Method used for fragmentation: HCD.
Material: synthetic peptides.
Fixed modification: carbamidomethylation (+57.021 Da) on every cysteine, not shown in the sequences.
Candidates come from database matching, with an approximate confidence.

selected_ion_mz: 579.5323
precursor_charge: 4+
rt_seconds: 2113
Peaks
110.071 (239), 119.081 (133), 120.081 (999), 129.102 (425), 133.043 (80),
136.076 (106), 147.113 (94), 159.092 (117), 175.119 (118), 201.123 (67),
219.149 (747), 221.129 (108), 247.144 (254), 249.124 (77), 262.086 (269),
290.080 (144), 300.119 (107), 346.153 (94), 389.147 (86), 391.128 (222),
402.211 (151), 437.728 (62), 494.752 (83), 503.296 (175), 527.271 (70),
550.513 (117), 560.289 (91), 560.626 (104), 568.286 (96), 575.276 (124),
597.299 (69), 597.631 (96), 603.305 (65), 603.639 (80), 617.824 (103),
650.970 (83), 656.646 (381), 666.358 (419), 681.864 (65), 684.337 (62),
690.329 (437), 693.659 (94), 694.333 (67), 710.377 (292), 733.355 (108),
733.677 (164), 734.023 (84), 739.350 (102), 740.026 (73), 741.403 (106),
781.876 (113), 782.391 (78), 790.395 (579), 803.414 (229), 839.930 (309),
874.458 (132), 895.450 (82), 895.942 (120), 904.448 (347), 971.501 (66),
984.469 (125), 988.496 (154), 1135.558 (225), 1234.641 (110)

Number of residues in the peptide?
Its length is 19 residues.

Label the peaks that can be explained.
y1 +R at 175.119, y4 +NLT at 503.296, y5 +Y at 666.358, y6 +H at 803.414, y6^2 at 402.211, y7 +A at 874.458, y7^2 at 437.728, y8 +N at 988.496, y8^2 at 494.752, y9 +F at 1135.558, y9^2 at 568.286, y10 +V at 1234.641, y10^2 at 617.824, y11^2 +K at 681.864, y12^2 +G at 710.377, y13^2 +C at 790.395, y13^3 at 527.271, y14^2 +V at 839.930, y14^3 at 560.289, y15^2 +E at 904.448, y15^3 at 603.305, y16^2 +C at 984.469, y16^3 at 656.646, y17^3 +T at 690.329, y18^3 +F at 739.350, b2 +VF at 247.144, y13-NH3^2 at 781.876, y15-H2O^2 at 895.450, y15-NH3^2 at 895.942, a2 at 219.149, precursor-NH3^4 at 575.276, internal-FT-CO at 221.129, internal-FT at 249.124, internal-TC at 262.086, internal-CE at 290.080, internal-CGK at 346.153, internal-CEV at 389.147, internal-TCE at 391.128, imm(H) at 110.071, imm(F) at 120.081, imm(C(cam)) at 133.043, imm(Y) at 136.076, y14^3 M+1 at 560.626, y15^3 M+1 at 603.639

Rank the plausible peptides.
#1 VFTCEVCGKVFNAHYNLTR - 0.99